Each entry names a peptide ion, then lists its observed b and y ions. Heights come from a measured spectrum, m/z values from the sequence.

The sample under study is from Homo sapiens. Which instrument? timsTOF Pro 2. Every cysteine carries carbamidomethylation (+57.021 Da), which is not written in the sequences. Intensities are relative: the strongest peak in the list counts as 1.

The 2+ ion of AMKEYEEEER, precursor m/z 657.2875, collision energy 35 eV
(304.162,0.429) (y2+), (331.180,0.577) (b3+), (433.204,0.196) (y3+), (460.222,0.521) (b4+), (562.247,0.656) (y4+), (623.286,0.141) (b5+), (691.289,0.393) (y5+), (752.328,0.282) (b6+), (854.353,0.847) (y6+), (983.395,1.000) (y7+)
(1111.490,0.711) (y8+), (1139.456,0.166) (b9+), (1242.531,0.301) (y9+)

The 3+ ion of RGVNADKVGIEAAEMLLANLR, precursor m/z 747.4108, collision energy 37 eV
(371.204,0.123) (b7++), (449.249,0.444) (b9++), (570.312,0.309) (b11++), (586.367,1.000) (y5+), (672.371,0.123) (y12++), (699.451,0.259) (y6+), (741.400,0.346) (b7+), (830.492,0.123) (y7+), (1030.571,0.161) (y9+), (1101.609,0.481) (y10+)
(1230.651,0.667) (y11+)

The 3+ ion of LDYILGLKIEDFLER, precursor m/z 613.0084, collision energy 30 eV
(229.118,0.396) (b2+), (304.162,0.670) (y2+), (392.182,0.566) (b3+), (417.246,0.189) (y3+), (461.237,0.396) (y7++), (505.266,0.509) (b4+), (515.321,0.396) (b9++), (525.285,0.547) (y8++), (564.314,0.651) (y4+), (581.827,0.415) (y9++)
(610.338,1.000) (y10++), (618.350,0.283) (b5+), (666.880,0.877) (y11++), (679.341,0.651) (y5+), (723.422,0.453) (y12++), (788.455,0.094) (b7+), (804.953,0.481) (y13++), (808.384,0.094) (y6+), (862.467,0.264) (y14++), (916.550,0.406) (b8+)
(921.468,0.547) (y7+), (1049.563,0.453) (y8+), (1219.668,0.406) (y10+), (1332.752,0.358) (y11+)

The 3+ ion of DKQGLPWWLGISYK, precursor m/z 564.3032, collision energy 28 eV
(244.129,0.883) (b2+), (397.208,0.417) (y3+), (429.209,0.467) (b4+), (542.293,0.467) (b5+), (567.314,0.883) (y5+), (575.308,1.000) (y9++), (639.346,0.717) (b6+), (680.398,0.900) (y6+), (825.425,0.417) (b7+), (866.477,1.000) (y7+)
(1149.609,0.167) (y9+)

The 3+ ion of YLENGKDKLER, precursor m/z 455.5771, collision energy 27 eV
(304.162,0.386) (y2+), (394.735,0.584) (y6++), (417.246,1.000) (y3+), (423.246,0.713) (y7++), (480.267,0.436) (y8++), (520.240,0.248) (b4+), (531.285,0.406) (b9++), (544.788,0.525) (y9++), (545.341,0.535) (y4+), (601.330,0.396) (y10++)
(660.367,0.812) (y5+), (788.462,0.238) (y6+), (845.484,0.257) (y7+), (959.527,0.475) (y8+)

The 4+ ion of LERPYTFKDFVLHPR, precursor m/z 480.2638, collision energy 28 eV
(272.172,0.220) (y2+), (399.235,0.230) (b3+), (409.231,0.480) (y3+), (442.243,0.120) (y7++), (454.237,0.100) (b7++), (496.288,0.650) (b4+), (506.290,0.520) (y8++), (522.315,0.380) (y4+), (575.798,0.620) (b9++), (579.825,0.540) (y9++)
(621.383,1.000) (y5+), (649.332,0.410) (b10++), (659.351,0.600) (b5+), (760.399,0.120) (b6+), (760.406,0.230) (y12++), (768.452,0.620) (y6+), (883.478,0.650) (y7+), (907.467,0.370) (b7+), (1150.589,0.270) (b9+)

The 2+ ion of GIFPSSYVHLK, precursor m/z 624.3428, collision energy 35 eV
(260.197,0.571) (y2+), (318.181,0.286) (b3+), (397.256,0.753) (y3+), (496.324,0.416) (y4+), (659.388,0.740) (y5+), (746.420,0.143) (y6+), (833.452,0.844) (y7+), (930.504,1.000) (y8+), (1077.573,0.545) (y9+), (1101.573,0.364) (b10+)

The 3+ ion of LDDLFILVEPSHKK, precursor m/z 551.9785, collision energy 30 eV
(229.118,0.378) (b2+), (344.145,0.378) (b3+), (457.229,0.157) (b4+), (469.277,0.543) (y8++), (499.299,0.496) (y4+), (596.352,0.409) (y5+), (655.895,1.000) (y11++), (713.409,0.362) (y12++), (725.394,0.504) (y6+), (824.462,0.378) (y7+)
(830.466,0.087) (b7+), (937.547,0.307) (y8+)